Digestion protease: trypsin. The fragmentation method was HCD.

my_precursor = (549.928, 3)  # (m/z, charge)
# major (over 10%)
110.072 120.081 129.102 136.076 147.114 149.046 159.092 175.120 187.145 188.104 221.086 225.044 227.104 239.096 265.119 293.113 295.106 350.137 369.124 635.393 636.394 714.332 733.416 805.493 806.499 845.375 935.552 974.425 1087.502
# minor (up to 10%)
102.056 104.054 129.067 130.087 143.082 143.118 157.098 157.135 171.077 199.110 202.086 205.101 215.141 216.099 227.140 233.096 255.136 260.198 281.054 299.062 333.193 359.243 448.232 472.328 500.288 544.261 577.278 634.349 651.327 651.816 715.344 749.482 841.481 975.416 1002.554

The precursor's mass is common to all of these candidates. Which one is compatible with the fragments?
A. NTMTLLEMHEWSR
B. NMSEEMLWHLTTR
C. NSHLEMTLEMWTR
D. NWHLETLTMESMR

The answer is NTMTLLEMHEWSR, option A.

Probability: 0.99
Matched peaks: y1 = 175.120, y3 = 448.232, y4 = 577.278, y5 = 714.332, y6 = 845.375, y7 = 974.425, y8 = 1087.502, y8^2 = 544.261, y10^2 = 651.327, b2 = 216.099, a2 = 188.104, immonium E = 102.056, immonium M = 104.054, immonium H = 110.072, immonium W = 159.092
Further peaks fit a co-eluting peptide: YEGIYLIAR (2+, m/z 549.30): b2 = 293.113, b3 = 350.137, y3 = 359.243, y4 = 472.328, y5 = 635.393, y7 = 805.493